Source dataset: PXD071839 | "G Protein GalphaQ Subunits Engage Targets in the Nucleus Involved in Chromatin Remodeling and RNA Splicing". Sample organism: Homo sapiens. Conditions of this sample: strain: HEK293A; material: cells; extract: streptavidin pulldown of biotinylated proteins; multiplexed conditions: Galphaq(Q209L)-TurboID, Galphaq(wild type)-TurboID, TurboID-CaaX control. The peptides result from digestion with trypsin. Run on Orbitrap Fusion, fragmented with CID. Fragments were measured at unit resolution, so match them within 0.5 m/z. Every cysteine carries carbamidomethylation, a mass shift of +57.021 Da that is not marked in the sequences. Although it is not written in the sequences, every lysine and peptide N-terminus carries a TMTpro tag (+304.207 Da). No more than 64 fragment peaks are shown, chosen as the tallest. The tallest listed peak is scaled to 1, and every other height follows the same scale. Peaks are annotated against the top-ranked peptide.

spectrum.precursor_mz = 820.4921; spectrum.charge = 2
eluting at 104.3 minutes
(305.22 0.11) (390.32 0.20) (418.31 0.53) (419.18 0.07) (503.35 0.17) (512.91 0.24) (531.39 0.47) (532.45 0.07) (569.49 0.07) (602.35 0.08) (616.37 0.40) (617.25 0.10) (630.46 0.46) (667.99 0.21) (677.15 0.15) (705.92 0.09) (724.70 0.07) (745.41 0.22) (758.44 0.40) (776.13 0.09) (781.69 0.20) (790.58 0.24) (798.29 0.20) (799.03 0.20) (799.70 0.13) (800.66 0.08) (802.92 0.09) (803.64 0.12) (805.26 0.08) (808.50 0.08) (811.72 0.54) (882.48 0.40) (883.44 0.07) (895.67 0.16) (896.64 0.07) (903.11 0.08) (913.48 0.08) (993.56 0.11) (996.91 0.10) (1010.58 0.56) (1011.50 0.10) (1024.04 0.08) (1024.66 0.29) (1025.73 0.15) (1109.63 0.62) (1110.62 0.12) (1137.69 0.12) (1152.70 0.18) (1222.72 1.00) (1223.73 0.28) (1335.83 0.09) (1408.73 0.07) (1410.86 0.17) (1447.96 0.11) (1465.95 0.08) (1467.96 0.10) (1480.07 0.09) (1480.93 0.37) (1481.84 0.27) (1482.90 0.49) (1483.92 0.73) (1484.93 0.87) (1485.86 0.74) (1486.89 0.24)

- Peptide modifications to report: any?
  No modifications to list.

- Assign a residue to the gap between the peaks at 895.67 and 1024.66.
  Here the gap is 128.99, a match for glutamate (E) with its residue mass of 129.04.

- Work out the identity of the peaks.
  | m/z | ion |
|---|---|
| 616.37 | y5 |
| 745.41 | y6 +E |
| 882.48 | y7 +H |
| 1010.58 | y8 +Q |
| 1109.63 | y9 +V |
| 1222.72 | y10 +L |
| 418.31 | b1 +L |
| 531.39 | b2 +L |
| 630.46 | b3 +V |
| 758.44 | b4 +Q |
| 895.67 | b5 +H |
| 1024.66 | b6 +E |
| 512.91 | b6^2+ |
| 1137.69 | b7 +I |
| 569.49 | b7^2+ |
| 677.15 | b9^2+ +NT |
| 1465.95 | b10 +L |
| 993.56 | y8-NH3 |
| 1335.83 | b9-NH3 |
| 1447.96 | b10-H2O |
| 390.32 | a1 |
| 602.35 | a3 |
| 503.35 | y4 or a2 |
| 811.72 | prec-H2O^2+ |
| 419.18 | b1 isotope |
| 532.45 | b2 isotope |
| 617.25 | y5 isotope |
| 883.44 | y7 isotope |
| 896.64 | b5 isotope |
| 1011.50 | y8 isotope |
| 1025.73 | b6 isotope |
| 1110.62 | y9 isotope |
| 1223.73 | y10 isotope |

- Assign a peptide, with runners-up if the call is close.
  LLVQHEINTLR (0.99)

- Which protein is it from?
  RanBP2-like and GRIP domain-containing protein 3 (RGPD3, A6NKT7), residues 554 to 564; number of other genes with the same peptide: 4.